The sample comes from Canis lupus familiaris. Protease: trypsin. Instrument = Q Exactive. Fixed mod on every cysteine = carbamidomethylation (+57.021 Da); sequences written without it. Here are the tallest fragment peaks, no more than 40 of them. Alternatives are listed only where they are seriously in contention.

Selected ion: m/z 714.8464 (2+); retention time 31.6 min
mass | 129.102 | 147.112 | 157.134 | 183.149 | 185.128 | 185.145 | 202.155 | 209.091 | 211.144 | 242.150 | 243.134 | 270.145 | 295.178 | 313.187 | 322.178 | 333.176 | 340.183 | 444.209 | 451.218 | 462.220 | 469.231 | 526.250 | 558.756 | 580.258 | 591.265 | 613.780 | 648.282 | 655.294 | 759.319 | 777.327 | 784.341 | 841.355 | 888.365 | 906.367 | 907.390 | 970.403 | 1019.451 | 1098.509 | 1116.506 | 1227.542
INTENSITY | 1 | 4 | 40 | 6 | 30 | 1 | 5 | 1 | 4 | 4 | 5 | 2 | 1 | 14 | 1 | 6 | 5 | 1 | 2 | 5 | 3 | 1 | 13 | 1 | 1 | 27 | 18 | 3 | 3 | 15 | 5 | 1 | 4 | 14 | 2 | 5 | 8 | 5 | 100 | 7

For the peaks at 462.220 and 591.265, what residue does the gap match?
The distance between the peaks is 129.045, which fits the residue mass of glutamate (E), 129.043.

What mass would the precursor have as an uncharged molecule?
Taking the proton mass 1.00728 off the m/z and then multiplying by 2 gives 1427.678 Da.

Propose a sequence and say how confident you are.
- ALQPLEEGEEGEK (prob. 99%)

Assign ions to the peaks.
129.102: y1-H2O+ | 147.112: y1+ | 157.134: a2+ | 183.149: internal PL-CO | 185.128: b2+ | 211.144: internal PL | 242.150: internal LQ | 243.134: internal LE | 295.178: b3-H2O+ | 313.187: b3+ | 322.178: internal PLE-H2O | 333.176: y3+ | 340.183: internal PLE | 444.209: y4-H2O+ | 462.220: y4+ | 469.231: internal PLEE | 526.250: internal PLEEG | 558.756: y10++ | 591.265: y5+ | 613.780: y11-H2O++ | 648.282: y6+ | 655.294: internal PLEEGE | 759.319: y7-H2O+ | 777.327: y7+ | 888.365: y8-H2O+ | 906.367: y8+ | 1019.451: y9+ | 1116.506: y10+ | 1227.542: y11-NH3+

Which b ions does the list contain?
b2 and b3.

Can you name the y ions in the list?
y1, y3, y4, y5, y6, y7, y8, y9 and y10.

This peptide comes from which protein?
Major vault protein (MVP, A0A8C0SNT7), residues 336 to 348.